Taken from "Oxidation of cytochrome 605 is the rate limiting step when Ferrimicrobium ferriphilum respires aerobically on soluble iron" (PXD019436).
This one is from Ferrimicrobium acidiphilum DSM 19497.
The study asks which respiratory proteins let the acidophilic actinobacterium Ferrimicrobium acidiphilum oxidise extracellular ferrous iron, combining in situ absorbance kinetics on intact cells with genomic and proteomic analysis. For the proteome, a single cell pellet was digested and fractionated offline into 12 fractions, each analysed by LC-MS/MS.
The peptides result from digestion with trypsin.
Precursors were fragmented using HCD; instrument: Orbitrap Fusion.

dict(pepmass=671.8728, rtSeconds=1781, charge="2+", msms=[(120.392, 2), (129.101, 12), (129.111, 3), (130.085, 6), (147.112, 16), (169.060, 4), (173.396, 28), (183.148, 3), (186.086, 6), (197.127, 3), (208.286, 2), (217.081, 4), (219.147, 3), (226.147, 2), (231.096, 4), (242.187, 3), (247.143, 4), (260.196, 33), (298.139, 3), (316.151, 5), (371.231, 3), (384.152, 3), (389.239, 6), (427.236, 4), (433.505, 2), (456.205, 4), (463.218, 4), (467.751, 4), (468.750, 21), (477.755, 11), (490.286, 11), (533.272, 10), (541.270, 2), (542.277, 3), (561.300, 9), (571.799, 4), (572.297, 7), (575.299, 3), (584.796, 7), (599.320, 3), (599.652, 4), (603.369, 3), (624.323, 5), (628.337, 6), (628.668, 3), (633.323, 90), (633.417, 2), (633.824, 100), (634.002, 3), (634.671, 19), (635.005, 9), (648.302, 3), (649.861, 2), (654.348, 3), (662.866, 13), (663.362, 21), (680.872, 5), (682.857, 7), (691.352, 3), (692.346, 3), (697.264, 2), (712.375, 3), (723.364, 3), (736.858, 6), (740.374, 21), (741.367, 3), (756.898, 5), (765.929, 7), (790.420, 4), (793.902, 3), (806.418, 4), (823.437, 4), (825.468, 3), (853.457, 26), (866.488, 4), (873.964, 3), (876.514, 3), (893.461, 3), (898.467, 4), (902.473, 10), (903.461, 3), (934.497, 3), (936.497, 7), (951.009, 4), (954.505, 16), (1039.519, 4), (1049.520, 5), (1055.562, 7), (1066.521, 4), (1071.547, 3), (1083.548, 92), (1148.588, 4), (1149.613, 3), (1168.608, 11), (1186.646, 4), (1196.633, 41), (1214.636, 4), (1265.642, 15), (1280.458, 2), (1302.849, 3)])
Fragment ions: b(9)+ 1083.548, b(10)+ 1196.633, y(2)+ 260.196, b(7)+ 853.457, b(8)-H2O++ 468.750, p-NH3++ 663.362, b(6)+ 740.374, y(1)+ 147.112, b(8)+ 954.505, p-H2O++ 662.866, y(1)-H2O+ 129.101, b(8)++ 477.755, y(4)+ 490.286, b(9)-H2O++ 533.272, b(8)-H2O+ 936.497, y(1)-NH3+ 130.085, y(3)+ 389.239, b(9)-NH3+ 1066.521, b(7)++ 427.236, y(10)+ 1186.646, TE internal 231.096, y(2)-H2O+ 242.187, y(5)+ 603.369, a(6)+ 712.375, y(8)+ 876.514, b(9)++ 542.277, y(3)-H2O+ 371.231
Likeliest peptide: RYFSSVITELK
Posterior probability: 99%
Molecular formula: C62H99N15O18 | Calculated mass: 1341.7293 Da | Precursor error: +1.3 ppm | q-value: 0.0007 | Organism: Ferrimicrobium acidiphilum | Residues the ladder does not order: Y2-F3, S4-V6